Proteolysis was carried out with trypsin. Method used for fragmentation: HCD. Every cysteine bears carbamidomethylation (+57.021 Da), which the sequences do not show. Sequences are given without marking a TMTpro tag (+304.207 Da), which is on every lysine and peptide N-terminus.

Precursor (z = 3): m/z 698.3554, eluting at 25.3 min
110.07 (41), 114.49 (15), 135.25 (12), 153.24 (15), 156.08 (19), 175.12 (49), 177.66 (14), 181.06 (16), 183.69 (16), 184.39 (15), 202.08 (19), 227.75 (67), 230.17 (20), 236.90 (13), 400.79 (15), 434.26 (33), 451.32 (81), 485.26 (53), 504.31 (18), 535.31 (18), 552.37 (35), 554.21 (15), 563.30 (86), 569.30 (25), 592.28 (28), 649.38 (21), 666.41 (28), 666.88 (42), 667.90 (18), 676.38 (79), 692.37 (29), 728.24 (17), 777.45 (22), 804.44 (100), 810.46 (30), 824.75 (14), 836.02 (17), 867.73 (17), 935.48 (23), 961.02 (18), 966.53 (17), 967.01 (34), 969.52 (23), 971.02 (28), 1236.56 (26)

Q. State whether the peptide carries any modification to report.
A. Yes (oxidation on M8).

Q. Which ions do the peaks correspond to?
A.
  451.32 y1+ +K
  552.37 y2+ +T
  666.41 y3+ +N
  810.46 y5+ +GS
  434.26 b1+ +E
  563.30 b2+ +E
  676.38 b3+ +I
  804.44 b4+ +Q
  935.48 b5+ +M
  649.38 y3-NH3+
  535.31 a2+

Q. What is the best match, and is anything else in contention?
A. EEIQMSNM(+15.99)GSNTK
Chance of being right: 0.95
Not ruled out: none found

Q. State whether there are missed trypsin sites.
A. Missed sites: 0.

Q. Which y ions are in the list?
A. y1, y2, y3 and y5.

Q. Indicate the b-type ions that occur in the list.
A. b1, b2, b3, b4 and b5.